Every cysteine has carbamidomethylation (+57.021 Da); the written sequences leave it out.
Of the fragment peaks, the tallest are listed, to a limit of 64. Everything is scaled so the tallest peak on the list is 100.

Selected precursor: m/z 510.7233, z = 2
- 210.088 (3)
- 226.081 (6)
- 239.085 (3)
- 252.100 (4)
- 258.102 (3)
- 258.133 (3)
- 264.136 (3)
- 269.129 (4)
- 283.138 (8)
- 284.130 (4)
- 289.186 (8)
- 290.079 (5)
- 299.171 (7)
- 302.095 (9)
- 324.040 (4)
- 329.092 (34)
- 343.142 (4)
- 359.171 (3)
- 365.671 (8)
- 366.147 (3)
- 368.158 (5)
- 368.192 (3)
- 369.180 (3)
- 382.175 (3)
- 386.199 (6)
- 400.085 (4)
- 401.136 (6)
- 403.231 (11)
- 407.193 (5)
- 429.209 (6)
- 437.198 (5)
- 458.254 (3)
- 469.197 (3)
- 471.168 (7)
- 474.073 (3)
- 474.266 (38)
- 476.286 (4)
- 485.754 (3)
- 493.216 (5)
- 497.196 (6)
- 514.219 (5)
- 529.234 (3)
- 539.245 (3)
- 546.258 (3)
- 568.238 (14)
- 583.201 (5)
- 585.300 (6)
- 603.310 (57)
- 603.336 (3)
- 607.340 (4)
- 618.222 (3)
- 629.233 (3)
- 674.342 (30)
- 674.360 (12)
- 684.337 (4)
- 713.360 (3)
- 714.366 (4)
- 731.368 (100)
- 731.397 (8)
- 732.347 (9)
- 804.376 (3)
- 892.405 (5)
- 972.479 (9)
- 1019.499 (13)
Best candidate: ECGAEANAAK
Conf.: 99%
Competing matches: none found
Elemental formula: C39H65N13O17S
Backbone bonds with an ion: 6 of 9
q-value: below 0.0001
Protein match: Acyl-CoA dehydrogenase (CCNA_02413, A0A0H3CC12)
Residues: 314-323
Species: Caulobacter vibrioides
Stretches of unproven order: E1-C2, A8-K10
Peaks accounted for:
289.186 y3
290.079 b2
329.092 b3-H2O
386.199 y4-NH3
403.231 y4
437.198 y9-H2O++
474.266 y5
585.300 y6-H2O
603.310 y6
618.222 b6
674.342 y7
713.360 y8-H2O
731.368 y8

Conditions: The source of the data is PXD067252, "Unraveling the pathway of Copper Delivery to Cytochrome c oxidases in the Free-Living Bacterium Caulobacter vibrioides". Species of origin: Caulobacter vibrioides NA1000. Experimental condition: strain: NA1000; material: whole cells. Proteins were subjected to digestion with trypsin. Recorded on timsTOF Pro.